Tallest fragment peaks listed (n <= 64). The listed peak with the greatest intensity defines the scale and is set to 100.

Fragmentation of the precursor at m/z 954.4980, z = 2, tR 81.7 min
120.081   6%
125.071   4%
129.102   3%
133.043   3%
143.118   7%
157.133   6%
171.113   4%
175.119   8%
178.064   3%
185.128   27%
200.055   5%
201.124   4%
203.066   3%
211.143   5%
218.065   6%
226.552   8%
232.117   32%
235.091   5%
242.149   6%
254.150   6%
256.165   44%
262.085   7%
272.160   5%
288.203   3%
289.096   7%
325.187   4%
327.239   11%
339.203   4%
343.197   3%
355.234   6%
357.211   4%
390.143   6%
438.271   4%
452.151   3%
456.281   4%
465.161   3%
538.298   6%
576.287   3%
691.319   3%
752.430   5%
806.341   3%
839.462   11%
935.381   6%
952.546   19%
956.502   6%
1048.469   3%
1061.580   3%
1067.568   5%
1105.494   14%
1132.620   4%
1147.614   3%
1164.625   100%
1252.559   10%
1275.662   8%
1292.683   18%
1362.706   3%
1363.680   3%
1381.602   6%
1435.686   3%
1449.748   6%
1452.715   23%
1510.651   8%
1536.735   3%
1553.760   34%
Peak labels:
y1: 175.119
y2: 288.203
y4: 538.298
y6: 752.430
y7: 839.462
y8: 952.546
y9: 1067.568
y10: 1164.625
y11: 1292.683
y12: 1452.715
y13: 1553.760
b2: 185.128
b3: 256.165
b4: 355.234
b5: 456.281
y11-NH3: 1275.662
y12-NH3: 1435.686
y13-NH3: 1536.735
b5-H2O: 438.271
a2: 157.133
a4: 327.239
int(AV-CO): 143.118
int(AV): 171.113
int(VT): 201.124
int(AAV): 242.149
int(TC[+57.0215]): 262.085
int(C[+57.0215]Q): 289.096
int(AAVT): 343.197
int(TC[+57.0215]Q): 390.143
imm. C(cam): 133.043
Call: LAAVTC[+57.0215]QPDLSTLSYLR [confident]
Elemental formula: C83H138N22O27S
Explained intensity: 67%
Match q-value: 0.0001
From protein: Bifunctional protein FolD (folD, H9UE70)
Position in protein: 29-45
Measured neutral mass: 1906.981 Da
Probable co-eluting peptide: ASLQEEFGLEDDMAAAGR, charge 2, m/z 955.43; its peaks: b3 272.160, y7 691.319, y8 806.341, y10 1048.469, y11 1105.494, y12 1252.559, y13 1381.602, y14 1510.651

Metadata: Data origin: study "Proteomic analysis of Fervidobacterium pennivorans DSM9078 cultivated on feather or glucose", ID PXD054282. This one is from Fervidobacterium pennivorans DSM 9078. The sample: strain: DSM 9078; genome: CP003260. For digestion, trypsin was used. The measurements were made on Orbitrap Exploris 480.